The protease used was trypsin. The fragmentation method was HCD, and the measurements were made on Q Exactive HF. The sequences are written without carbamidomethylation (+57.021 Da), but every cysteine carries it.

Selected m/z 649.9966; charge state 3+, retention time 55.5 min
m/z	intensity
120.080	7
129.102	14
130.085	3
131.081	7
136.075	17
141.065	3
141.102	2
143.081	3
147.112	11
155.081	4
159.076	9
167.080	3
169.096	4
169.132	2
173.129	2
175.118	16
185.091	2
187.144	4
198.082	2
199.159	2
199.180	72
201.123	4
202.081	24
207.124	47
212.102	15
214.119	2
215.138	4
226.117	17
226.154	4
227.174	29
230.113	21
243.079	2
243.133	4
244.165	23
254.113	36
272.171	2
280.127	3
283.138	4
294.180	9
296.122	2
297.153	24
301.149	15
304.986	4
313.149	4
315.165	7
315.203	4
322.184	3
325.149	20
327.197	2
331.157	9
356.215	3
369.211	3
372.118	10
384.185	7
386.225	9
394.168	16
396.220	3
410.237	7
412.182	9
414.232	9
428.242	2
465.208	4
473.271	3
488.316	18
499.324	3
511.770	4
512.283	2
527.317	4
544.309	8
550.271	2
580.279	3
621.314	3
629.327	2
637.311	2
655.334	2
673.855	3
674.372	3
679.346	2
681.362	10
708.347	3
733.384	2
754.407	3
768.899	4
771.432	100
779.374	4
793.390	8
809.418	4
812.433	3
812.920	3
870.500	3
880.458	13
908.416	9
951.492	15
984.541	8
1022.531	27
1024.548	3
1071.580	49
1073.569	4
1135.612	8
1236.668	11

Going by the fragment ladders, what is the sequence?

Precursor record: m/z 649.9966 | charge 3+ | neutral mass 1946.968 Da.

y series from the C-terminal end, starting value H2O + H+ (19.018):
y1 147.112: +128.094 = K
y2 244.165: +97.053 = P
y3 315.203: +71.038 = A
y5 473.271: +158.068 = a mass that would fit A + S, or G + T
y6 544.309: +71.038 = A
y7 681.362: +137.053 = H
y8 809.418: +128.056 = Q
y9 880.458: +71.040 = A
y10 951.492: +71.034 = A
y11 1022.531: +71.039 = A
y12 1135.612: +113.081 = L/I
y13 1236.668: +101.056 = T
What remains between the final y ion and the whole peptide (MH+)? 711.31 = a gap (residues unknown)

The b series is read from the N-terminus and starts from a proton (1.007):
b(n) 254.113: +253.106 = a gap (residues unknown)
b(n) 325.149: +71.036 = A
b(n) 412.182: +87.033 = S

Given the precursor mass, the b ion at 412.182 and the y ion at 1236.668 break bonds that are 300.13 apart: a mass that would fit H + Y, or N + W

From these steps alone: [gap 253.106]AS[gap 300.13]TLAAAQHA[gap 158.068]APK. Read L as L or I.

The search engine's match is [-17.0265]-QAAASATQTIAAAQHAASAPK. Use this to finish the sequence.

The gap of 253.106 is [-17.0265]-QAA, calculated 253.106.
The gap of 300.13 is ATQ, calculated 300.143.
The gap of 158.068 is AS, calculated 158.069.
Peptide mass: 1946.981 Da (calculated).

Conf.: firm
Peak labels: [(147.112, "y1"), (244.165, "y2"), (315.203, "y3"), (473.271, "y5"), (544.309, "y6"), (681.362, "y7"), (809.418, "y8"), (880.458, "y9"), (951.492, "y10"), (1022.531, "y11"), (511.770, "y11^2+"), (1135.612, "y12"), (1236.668, "y13"), (733.384, "y15^2+"), (768.899, "y16^2+"), (812.433, "y17^2+"), (254.113, "b3"), (325.149, "b4"), (412.182, "b5"), (129.102, "y1-H2O"), (130.085, "y1-NH3"), (226.154, "y2-H2O"), (673.855, "y14-H2O^2+"), (394.168, "b5-H2O"), (465.208, "b6-H2O"), (155.081, "a2"), (226.117, "a3"), (297.153, "a4"), (384.185, "a5"), (212.102, "int(AAS-H2O)"), (214.119, "int(AAA)"), (230.113, "int(AAS)"), (283.138, "int(ATQ-H2O)"), (301.149, "int(ATQ)"), (313.149, "int(TQT-H2O)"), (331.157, "int(TQT)"), (414.232, "int(QTIA)")]
Likely also present: IISNVPADSLIR (2+), giving y1 175.118, b2 227.174, y4 488.316, b5 527.317, y7 771.432, y8 870.500, y9 984.541